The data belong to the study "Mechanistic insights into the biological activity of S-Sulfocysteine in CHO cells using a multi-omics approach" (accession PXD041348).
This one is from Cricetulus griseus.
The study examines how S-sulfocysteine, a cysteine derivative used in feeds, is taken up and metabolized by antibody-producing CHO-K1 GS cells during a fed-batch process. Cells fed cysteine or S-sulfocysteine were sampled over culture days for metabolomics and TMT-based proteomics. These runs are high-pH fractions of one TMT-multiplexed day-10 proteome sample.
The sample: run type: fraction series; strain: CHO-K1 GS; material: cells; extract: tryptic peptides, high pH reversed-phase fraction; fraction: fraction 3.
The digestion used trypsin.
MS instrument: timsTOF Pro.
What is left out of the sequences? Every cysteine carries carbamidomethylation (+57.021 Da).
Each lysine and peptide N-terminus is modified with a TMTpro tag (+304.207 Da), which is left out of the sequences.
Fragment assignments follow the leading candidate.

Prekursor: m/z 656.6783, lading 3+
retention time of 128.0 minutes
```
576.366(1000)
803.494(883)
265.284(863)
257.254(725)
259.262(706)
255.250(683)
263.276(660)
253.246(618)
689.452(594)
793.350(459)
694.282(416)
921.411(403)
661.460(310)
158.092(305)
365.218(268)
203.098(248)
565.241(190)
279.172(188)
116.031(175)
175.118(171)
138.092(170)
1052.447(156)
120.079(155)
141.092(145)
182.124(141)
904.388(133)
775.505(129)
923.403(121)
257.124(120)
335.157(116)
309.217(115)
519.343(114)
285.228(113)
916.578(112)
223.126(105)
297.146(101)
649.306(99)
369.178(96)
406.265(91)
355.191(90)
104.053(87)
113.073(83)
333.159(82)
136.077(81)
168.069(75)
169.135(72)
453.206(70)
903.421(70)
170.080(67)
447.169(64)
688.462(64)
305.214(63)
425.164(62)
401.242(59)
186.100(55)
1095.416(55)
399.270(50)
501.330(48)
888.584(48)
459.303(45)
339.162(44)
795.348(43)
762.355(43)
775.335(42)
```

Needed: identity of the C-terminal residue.
Arginine, i.e. R.

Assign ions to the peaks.
175.118 [y1]; 565.241 [y4]; 694.282 [y5]; 793.350 [y6]; 921.411 [y7]; 1052.447 [y8]; 406.265 [b1]; 519.343 [b2]; 576.366 [b3]; 689.452 [b4]; 803.494 [b5]; 916.578 [b6]; 158.092 [y1-17]; 447.169 [y3-17]; 775.335 [y6-18]; 904.388 [y7-17]; 501.330 [b2-18]; 661.460 [a4]; 888.584 [a6]; 104.053 [imm(M)]; 305.214 [tag ion]

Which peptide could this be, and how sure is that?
{"TLGINLMQVETECR": "99%"}